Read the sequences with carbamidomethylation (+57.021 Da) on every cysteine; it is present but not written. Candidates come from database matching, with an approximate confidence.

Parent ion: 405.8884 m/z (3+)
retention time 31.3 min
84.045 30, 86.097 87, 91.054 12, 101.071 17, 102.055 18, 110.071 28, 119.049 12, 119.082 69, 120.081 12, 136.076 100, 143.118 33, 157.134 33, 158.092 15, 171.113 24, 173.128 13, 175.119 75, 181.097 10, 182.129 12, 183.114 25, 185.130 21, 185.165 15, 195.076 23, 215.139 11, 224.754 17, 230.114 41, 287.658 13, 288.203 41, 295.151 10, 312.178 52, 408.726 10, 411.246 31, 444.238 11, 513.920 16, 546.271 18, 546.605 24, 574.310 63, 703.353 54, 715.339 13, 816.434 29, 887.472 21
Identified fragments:
136.076: Imm-Y
86.097: Imm-L/I
175.119: y1
574.310: y4
703.353: y5
312.178: y2
230.114: b2
143.118: VA-CO internal
157.134: AL-CO internal
411.246: y3
84.045: Imm-E-H2O
816.434: y6
110.071: Imm-H
171.113: VA internal
185.130: AL internal
887.472: y7
102.055: Imm-E
101.071: Imm-Q
158.092: y1-NH3
287.658: y4²⁺
444.238: y7²⁺
408.726: y6²⁺
295.151: y2-NH3
Plausible peptides:
1) TQVALEYVHR [99%]
Chemical formula: C54H86N16O16
Mass error: +2.1 ppm
Intensity explained: 70%
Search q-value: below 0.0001
Protein's organism: Streptomyces peucetius
Residues whose order the peaks leave open: T1-Q2

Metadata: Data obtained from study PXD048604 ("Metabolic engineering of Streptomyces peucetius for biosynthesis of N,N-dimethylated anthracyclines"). Sample source (organism): Streptomyces peucetius subsp. caesius. Protease used: trypsin. The instrument was Q Exactive HF, and the fragmentation method was HCD.